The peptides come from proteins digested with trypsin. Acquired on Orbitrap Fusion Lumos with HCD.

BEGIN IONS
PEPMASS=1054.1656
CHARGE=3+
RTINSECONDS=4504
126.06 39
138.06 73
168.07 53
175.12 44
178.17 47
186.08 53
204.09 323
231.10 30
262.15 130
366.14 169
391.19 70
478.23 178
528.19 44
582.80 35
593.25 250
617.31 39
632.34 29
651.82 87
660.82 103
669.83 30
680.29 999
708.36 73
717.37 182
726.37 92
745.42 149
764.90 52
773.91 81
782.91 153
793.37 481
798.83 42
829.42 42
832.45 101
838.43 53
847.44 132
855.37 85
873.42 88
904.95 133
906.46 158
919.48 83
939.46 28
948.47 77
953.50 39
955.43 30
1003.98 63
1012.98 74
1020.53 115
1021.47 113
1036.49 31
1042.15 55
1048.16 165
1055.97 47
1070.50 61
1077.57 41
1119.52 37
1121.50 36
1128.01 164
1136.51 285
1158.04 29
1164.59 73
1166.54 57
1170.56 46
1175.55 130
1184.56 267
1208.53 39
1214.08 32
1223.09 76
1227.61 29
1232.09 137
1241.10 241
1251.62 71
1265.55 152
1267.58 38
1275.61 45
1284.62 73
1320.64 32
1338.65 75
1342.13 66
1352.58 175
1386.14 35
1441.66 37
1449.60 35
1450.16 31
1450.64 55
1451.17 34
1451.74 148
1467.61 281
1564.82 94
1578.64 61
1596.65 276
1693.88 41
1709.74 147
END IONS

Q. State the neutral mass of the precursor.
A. 3159.475 Da, from (m/z − 1.00728) × 3.

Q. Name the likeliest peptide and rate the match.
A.
1) RLSTSSLSSTGSSSLLEDSEDDLLSDSESR (prob. 0.99)

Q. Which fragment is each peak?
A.
| m/z | ion |
|---|---|
| 175.12 | y1 |
| 262.15 | y2 |
| 391.19 | y3 |
| 478.23 | y4 |
| 582.80 | b12^2 |
| 593.25 | y5 |
| 617.31 | b13-H2O^2 |
| 632.34 | b6 |
| 660.82 | b14-H2O^2 |
| 669.83 | b14^2 |
| 680.29 | y6 |
| 717.37 | b15-H2O^2 |
| 726.37 | b15^2 |
| 745.42 | b7 |
| 773.91 | b16-H2O^2 |
| 782.91 | b16^2 |
| 793.37 | y7 |
| 798.83 | y14^2 |
| 832.45 | b8 |
| 838.43 | b17-H2O^2 |
| 847.44 | b17^2 |
| 855.37 | y15^2 |
| 904.95 | b18^2 |
| 906.46 | y8 |
| 919.48 | b9 |
| 939.46 | b19-H2O^2 |
| 948.47 | b19^2 |
| 955.43 | y17^2 |
| 1003.98 | b20-H2O^2 |
| 1012.98 | b20^2 |
| 1020.53 | b10 |
| 1048.16 | prec-H2O^3 |
| 1070.50 | b21^2 |
| 1121.50 | y21^2 |
| 1128.01 | b22^2 |
| 1136.51 | y10 |
| 1164.59 | b12 |
| 1175.55 | b23-H2O^2 |
| 1184.56 | b23^2 |
| 1208.53 | y23^2 |
| 1232.09 | b24-H2O^2 |
| 1241.10 | b24^2 |
| 1251.62 | b13 |
| 1265.55 | y11 |
| 1275.61 | b25-H2O^2 |
| 1284.62 | b25^2 |
| 1320.64 | b14-H2O |
| 1338.65 | b14 |
| 1342.13 | b26^2 |
| 1352.58 | y12 |
| 1441.66 | b28-NH3^2 |
| 1449.60 | y13-H2O |
| 1450.16 | b28^2 |
| 1451.74 | b15 |
| 1467.61 | y13 |
| 1564.82 | b16 |
| 1578.64 | y14-H2O |
| 1596.65 | y14 |
| 1709.74 | y15 |

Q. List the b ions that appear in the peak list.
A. b6, b7, b8, b9, b10, b12, b13, b14, b15, b16, b17, b18, b19, b20, b21, b22, b23, b24, b25, b26 and b28.